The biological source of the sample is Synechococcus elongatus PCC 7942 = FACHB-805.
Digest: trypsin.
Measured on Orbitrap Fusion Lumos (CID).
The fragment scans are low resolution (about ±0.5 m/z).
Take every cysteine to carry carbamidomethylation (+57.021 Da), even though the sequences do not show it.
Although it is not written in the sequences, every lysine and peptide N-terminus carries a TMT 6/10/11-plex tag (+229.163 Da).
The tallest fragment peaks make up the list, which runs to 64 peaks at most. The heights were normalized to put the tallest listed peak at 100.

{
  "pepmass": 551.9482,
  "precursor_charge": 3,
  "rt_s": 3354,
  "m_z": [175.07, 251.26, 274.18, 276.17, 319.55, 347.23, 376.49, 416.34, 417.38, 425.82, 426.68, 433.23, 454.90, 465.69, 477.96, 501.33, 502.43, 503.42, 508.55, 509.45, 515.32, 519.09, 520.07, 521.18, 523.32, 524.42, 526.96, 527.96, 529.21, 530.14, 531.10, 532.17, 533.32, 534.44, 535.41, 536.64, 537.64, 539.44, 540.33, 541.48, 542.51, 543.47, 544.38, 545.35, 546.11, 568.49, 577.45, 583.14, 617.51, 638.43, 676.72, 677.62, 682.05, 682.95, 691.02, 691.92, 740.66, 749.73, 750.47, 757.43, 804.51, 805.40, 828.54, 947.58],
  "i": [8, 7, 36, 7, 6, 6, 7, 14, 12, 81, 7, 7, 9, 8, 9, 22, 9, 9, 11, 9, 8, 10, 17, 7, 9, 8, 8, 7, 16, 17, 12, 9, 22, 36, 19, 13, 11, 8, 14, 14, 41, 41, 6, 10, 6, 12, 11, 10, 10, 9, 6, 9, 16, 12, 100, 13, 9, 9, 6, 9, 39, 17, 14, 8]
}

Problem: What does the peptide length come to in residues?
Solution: Residues: 11.

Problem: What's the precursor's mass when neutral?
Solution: 1652.823 Da, obtained as 3 × (m/z − 1.00728).

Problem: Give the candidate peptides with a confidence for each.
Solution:
#1 RDHPDWQSEVR - almost certain, 99%

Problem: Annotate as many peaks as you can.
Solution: 691.02: b9^2 | 425.82: b5^2 | 804.51: y6 | 274.18: y2 | 501.33: b2 | 805.40: y6 isotope | 682.05: b9-H2O^2 | 577.45: y9^2 | 519.09: b6^2 | 617.51: b8-H2O^2 | 583.14: b7^2 | 740.66: b10^2 | 638.43: b3 | 502.43: b2 isotope | 175.07: y1 | 251.26: b2^2

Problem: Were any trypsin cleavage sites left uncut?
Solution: Missed after R1; count 1.

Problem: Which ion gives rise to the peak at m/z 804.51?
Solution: m/z 804.51, ion y6, the last 6 residues (WQSEVR), charge 1+.